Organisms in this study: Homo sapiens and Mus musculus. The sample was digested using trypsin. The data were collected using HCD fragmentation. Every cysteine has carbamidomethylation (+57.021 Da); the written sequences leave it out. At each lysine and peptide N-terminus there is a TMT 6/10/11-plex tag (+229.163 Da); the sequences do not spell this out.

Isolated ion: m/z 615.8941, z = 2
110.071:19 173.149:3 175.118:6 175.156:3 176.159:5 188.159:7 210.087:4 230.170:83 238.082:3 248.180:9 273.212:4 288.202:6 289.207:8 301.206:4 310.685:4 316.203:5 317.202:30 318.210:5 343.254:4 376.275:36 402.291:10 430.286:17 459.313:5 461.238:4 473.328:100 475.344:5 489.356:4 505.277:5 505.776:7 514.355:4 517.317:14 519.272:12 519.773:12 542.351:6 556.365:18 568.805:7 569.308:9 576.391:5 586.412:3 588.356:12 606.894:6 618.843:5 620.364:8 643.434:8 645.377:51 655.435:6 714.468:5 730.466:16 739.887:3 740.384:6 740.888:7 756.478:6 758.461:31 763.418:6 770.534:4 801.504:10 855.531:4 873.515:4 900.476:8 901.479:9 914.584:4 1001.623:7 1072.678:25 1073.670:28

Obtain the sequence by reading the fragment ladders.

The neutral mass of the precursor (m/z 615.8941, 2+) is 1229.774 Da.

The y-ion series, read from the C-terminus, with a start of 19.018 (water plus a proton):
y1 376.275: +357.257 = K(+229.16)
y2 473.328: +97.053 = P
y3 586.412: +113.084 = L/I
y4 643.434: +57.022 = G
y5 714.468: +71.034 = A
y6 801.504: +87.036 = S
y7 914.584: +113.080 = L/I
Whole peptide (MH+) minus the last y ion: 316.20 = S with the terminal +229.16

b fragments, read from the N-terminus, starting with one proton (1.007):
b1 317.202: +316.195 = S with the terminal +229.16
b2 430.286: +113.084 = L/I
b3 517.317: +87.031 = S
b4 588.356: +71.039 = A
b5 645.377: +57.021 = G
b6 758.461: +113.084 = L/I
Spacing between the final b ion and MH+ minus water: 454.31 = a gap that could be K(+229.16) + P

For the matched peptide, SISAGIPK, the calculated mass is 1229.775 Da. Caveat: nothing in these steps tells L from I.

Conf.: 99%
Marked peaks: 230.170 -> cleaved tag, 289.207 -> a(1)+, 317.202 -> b(1)+, 376.275 -> y(1)+, 402.291 -> a(2)+, 430.286 -> b(2)+, 473.328 -> y(2)+, 517.317 -> b(3)+, 586.412 -> y(3)+, 588.356 -> b(4)+, 606.894 -> precursor-H2O++, 643.434 -> y(4)+, 645.377 -> b(5)+, 714.468 -> y(5)+, 730.466 -> a(6)+, 758.461 -> b(6)+, 801.504 -> y(6)+, 914.584 -> y(7)+